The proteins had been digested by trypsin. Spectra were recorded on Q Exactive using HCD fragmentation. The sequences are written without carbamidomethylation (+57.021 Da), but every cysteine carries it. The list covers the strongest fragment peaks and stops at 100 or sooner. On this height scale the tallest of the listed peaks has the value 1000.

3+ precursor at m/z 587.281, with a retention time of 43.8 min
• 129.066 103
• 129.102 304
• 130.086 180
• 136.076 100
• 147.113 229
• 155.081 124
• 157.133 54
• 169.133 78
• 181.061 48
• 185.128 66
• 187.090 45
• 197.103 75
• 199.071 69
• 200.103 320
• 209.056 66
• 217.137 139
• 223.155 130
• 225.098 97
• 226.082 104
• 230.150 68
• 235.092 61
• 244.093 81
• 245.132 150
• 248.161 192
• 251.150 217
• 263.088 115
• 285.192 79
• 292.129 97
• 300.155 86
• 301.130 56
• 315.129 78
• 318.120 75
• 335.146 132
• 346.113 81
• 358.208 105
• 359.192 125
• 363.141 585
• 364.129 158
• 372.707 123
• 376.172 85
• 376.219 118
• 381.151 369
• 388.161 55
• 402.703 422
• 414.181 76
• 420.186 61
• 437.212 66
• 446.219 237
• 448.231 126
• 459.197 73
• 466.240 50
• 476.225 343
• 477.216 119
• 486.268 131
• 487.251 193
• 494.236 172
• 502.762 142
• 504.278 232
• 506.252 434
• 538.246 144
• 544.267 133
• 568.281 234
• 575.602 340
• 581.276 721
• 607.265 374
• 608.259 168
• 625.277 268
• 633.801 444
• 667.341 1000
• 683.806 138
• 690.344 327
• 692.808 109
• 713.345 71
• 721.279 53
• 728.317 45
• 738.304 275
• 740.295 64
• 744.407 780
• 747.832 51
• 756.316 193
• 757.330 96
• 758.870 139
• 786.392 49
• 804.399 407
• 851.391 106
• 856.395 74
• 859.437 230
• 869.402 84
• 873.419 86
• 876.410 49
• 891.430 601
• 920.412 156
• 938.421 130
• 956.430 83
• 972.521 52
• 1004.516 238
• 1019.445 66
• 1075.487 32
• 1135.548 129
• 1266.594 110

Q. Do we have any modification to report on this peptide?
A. No reportable modification.

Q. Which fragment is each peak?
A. [(147.11, "y1"), (248.16, "y2"), (376.22, "y3"), (504.28, "y4"), (667.34, "y5"), (804.40, "y6"), (402.70, "y6++"), (891.43, "y7"), (446.22, "y7++"), (1004.52, "y8"), (502.76, "y8++"), (1135.55, "y9"), (568.28, "y9++"), (1266.59, "y10"), (633.80, "y10++"), (690.34, "y11++"), (758.87, "y12++"), (506.25, "y12+++"), (544.27, "y13+++"), (244.09, "b2"), (381.15, "b3"), (494.24, "b4"), (625.28, "b5"), (756.32, "b6"), (869.40, "b7"), (956.43, "b8"), (692.81, "b11++"), (129.10, "y1-H2O"), (130.09, "y1-NH3"), (230.15, "y2-H2O"), (358.21, "y3-H2O"), (359.19, "y3-NH3"), (486.27, "y4-H2O"), (487.25, "y4-NH3"), (786.39, "y6-H2O"), (873.42, "y7-H2O"), (437.21, "y7-H2O++"), (226.08, "b2-H2O"), (363.14, "b3-H2O"), (364.13, "b3-NH3"), (476.23, "b4-H2O"), (607.27, "b5-H2O"), (738.30, "b6-H2O"), (851.39, "b7-H2O"), (938.42, "b8-H2O"), (1075.49, "b9-H2O"), (538.25, "b9-H2O++"), (683.81, "b11-H2O++"), (747.83, "b12-H2O++"), (466.24, "a4"), (728.32, "a6"), (581.28, "prec-H2O+++"), (197.10, "internal-SH-CO"), (217.14, "internal-LM-CO"), (223.16, "internal-HL-CO"), (225.10, "internal-SH"), (235.09, "internal-MM-CO"), (245.13, "internal-LM"), (251.15, "internal-HL"), (263.09, "internal-MM"), (292.13, "internal-YQ"), (301.13, "internal-HY"), (376.17, "internal-LMM"), (388.16, "internal-SHY"), (420.19, "internal-YQQ"), (136.08, "imm Y")]

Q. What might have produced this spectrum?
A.
1) ENHLMMLSHYQQTK	99%